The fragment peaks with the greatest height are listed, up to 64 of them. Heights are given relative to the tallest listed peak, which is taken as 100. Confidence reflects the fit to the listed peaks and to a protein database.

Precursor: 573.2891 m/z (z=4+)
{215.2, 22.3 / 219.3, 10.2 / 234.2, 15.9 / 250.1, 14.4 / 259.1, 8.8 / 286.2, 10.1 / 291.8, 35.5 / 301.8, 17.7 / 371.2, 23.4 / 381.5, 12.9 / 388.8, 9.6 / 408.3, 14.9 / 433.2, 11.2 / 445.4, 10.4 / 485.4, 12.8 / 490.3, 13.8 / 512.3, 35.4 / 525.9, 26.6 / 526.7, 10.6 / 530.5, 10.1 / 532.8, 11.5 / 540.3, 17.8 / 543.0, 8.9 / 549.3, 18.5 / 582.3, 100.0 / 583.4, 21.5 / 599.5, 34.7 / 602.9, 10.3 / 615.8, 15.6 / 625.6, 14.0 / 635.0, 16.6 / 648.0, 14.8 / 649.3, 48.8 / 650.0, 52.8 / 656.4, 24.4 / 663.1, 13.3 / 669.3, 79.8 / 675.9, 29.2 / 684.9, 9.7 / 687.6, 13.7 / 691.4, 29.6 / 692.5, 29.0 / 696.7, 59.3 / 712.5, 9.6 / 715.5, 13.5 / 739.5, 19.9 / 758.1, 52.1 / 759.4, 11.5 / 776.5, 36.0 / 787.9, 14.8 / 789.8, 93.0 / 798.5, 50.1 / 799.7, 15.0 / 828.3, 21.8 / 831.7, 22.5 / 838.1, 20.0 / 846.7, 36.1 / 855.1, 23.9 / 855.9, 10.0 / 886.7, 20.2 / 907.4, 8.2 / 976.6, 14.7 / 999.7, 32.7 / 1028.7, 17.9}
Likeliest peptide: WVM(+15.99)VPM(+15.99)MSLHHLTIPYFR
Assignment confidence: 0.95
Chemical formula: C107H160N26O24S3
Theoretical neutral mass: 2289.1261 Da
Explained intensity: 35%
Cleavages seen: 10 of 17
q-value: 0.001
Taxon: Homo sapiens
Neutral mass: 2289.127 Da
Assigned peaks: b2 286.2, y4++ 291.8, b3 433.2, y3 485.4, y4 582.3, y4 isotope 583.4, y10++ 649.3, y16+++ 669.3, b11++ 691.4, y12++ 758.1, b6 776.5, b13++ 798.5, y13++ 831.7, b14++ 855.1, b7 907.4

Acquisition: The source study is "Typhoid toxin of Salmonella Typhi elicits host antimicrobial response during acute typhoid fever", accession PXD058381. The origin of the sample is Homo sapiens. Recorded for this sample: material: blood plasma, immunodepleted of 14 abundant proteins. The digestion used trypsin. Mass spectrometer LTQ Orbitrap Elite, fragmentation CID. MS2 resolution: low (0.5 m/z tolerance).